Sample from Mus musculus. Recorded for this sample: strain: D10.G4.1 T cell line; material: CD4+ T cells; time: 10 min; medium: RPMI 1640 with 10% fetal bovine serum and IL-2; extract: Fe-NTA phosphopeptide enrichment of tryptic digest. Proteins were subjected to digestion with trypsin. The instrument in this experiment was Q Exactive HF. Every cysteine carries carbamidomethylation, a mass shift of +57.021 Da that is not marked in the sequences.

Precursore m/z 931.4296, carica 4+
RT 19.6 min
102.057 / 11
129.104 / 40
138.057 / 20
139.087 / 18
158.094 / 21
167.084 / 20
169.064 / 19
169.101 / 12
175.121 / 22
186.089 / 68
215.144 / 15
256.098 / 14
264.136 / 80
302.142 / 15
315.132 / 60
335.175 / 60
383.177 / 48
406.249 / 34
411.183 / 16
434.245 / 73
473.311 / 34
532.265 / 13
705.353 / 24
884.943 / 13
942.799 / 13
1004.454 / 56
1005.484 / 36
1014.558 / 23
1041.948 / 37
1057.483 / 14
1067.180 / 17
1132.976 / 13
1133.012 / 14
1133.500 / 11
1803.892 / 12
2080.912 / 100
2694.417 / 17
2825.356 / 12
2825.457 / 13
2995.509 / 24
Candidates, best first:
* NAEISDVAPVEETRELS(+79.97)PEQSTAGKPSDGSSALDR (confidence 35%)
* NAEISDVAPVEETRELSPEQS(+79.97)TAGKPSDGSSALDR (confidence 10%)
* NAEIS(+79.97)DVAPVEETRELSPEQSTAGKPSDGSSALDR (confidence 5%)
* NAEISDVAPVEETRELSPEQST(+79.97)AGKPSDGSSALDR (confidence 5%)
The site of the modification is ambiguous.
Precursor neutral mass: 3721.689 Da
Fragment ions for the leading candidate: [(102.057, "imm E"), (158.094, "a(2)"), (169.064, "b(2)-17"), (175.121, "y(1)"), (186.089, "b(2)"), (315.132, "b(3)"), (411.183, "b(4)-17"), (705.353, "y(7)"), (1004.454, "y(10)"), (1057.483, "y(21)-98^2+"), (2825.356, "y(27)-98"), (2995.509, "y(29)-98")]